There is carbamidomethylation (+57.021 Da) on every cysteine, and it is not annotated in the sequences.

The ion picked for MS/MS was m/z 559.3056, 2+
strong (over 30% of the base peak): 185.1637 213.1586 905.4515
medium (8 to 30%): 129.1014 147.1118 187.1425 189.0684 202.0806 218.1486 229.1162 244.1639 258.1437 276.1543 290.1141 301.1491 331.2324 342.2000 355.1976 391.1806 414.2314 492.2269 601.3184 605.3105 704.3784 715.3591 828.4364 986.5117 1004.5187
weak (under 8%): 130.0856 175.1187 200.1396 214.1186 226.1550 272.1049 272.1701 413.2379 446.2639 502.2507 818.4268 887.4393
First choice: IVSNVLTDEK (almost certain)
Precursor mass error: -5.4 ppm
Explained intensity: 69%
Bond coverage: 9 of 9
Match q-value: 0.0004
Observed mass: 1116.597 Da
Termini: one end was not made by the enzyme
Matched peaks:
mz,ion
185.1637,a2
905.4515,y8
213.1586,b2
492.2269,y4
605.3105,y5
301.1491,int(VSN)
147.1118,y1
129.1014,y1-H2O
202.0806,int(SN)
1004.5187,y9
276.1543,y2
986.5117,y9-H2O
391.1806,y3
258.1437,y2-H2O
704.3784,y6
414.2314,b4
818.4268,y7
887.4393,y8-H2O
130.0856,y1-NH3
214.1186,int(NV)

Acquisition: Enzyme: trypsin. Mass spectrometer Orbitrap Exploris 480, fragmentation HCD.